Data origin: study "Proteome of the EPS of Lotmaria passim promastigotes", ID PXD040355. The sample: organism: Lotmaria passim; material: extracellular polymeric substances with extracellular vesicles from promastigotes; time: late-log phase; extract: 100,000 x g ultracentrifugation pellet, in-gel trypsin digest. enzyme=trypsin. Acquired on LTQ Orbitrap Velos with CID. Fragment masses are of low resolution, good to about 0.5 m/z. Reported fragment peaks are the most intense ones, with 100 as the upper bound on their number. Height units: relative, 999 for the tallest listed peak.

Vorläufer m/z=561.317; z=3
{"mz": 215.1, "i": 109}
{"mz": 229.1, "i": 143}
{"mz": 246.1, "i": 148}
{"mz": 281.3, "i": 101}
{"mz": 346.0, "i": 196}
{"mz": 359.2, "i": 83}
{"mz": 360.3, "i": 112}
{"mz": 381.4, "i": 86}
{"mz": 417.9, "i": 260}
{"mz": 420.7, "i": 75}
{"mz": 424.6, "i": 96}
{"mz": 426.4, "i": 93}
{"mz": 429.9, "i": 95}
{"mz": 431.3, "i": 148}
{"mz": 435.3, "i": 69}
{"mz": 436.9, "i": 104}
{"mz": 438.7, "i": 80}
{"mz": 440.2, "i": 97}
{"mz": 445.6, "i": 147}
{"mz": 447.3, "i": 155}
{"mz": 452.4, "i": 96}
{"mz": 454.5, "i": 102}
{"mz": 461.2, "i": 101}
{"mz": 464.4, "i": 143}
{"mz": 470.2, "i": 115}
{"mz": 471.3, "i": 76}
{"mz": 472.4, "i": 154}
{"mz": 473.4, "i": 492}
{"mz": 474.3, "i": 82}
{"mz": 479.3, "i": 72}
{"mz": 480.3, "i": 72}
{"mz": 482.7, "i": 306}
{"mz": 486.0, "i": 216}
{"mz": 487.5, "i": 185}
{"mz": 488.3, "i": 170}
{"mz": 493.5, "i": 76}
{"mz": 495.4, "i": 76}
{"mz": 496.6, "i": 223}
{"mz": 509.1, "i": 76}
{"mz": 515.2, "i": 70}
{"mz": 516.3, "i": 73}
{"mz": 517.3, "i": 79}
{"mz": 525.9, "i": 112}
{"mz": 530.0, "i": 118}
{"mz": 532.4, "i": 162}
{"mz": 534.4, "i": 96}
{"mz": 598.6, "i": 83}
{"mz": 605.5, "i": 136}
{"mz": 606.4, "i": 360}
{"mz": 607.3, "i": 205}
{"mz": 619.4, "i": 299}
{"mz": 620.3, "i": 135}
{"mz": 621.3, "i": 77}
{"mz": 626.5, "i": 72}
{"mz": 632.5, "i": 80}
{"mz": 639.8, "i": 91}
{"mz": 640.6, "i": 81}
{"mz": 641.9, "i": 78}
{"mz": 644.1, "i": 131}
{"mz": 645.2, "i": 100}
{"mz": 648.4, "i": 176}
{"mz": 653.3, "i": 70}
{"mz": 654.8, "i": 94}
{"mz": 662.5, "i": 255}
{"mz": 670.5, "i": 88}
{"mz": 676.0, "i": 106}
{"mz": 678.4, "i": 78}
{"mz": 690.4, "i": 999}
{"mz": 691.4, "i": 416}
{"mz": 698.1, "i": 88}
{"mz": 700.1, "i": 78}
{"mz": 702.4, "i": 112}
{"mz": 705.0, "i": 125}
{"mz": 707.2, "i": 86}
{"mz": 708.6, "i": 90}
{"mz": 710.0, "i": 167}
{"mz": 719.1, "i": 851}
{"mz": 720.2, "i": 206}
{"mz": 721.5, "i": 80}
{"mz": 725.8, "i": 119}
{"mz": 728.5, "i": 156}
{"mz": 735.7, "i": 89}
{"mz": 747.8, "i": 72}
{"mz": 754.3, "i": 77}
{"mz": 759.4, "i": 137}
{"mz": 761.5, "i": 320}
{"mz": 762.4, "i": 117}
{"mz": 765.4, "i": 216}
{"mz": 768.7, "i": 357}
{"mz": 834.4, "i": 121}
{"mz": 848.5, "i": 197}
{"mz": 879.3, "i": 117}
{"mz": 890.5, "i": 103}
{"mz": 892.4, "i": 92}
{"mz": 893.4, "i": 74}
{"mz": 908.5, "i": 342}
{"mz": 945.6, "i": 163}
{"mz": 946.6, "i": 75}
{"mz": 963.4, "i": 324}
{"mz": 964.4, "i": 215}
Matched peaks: 246.1 y2 +VK; 359.2 y3 +L; 472.4 y4 +I; 619.4 y5 +M(+15.99); 690.4 y6 +A; 761.5 y7 +A; 381.4 y7(2+); 848.5 y8 +S; 963.4 y9 +D; 482.7 y9(2+); 606.4 b5; 360.3 b6(2+) +I; 834.4 b7 +D; 417.9 b7(2+); 461.2 b8(2+) +S; 532.4 b10(2+) +AA; 662.5 b12(2+) +M(+15.99)I; 719.1 b13(2+) +L; 768.7 b14(2+) +V; 229.1 y2-17; 702.4 b6-17; 653.3 b12-18(2+); 620.3 y5 13C; 691.4 y6 13C; 762.4 y7 13C; 964.4 y9 13C
Proposed peptide: VQHQLIDSAAM(+15.99)ILVK, 0.99
Modifications: oxidation on M11; Molecular formula: C74H128N20O22S; Bonds covered: 10 of 14; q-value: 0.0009; Measured neutral mass: 1680.929 Da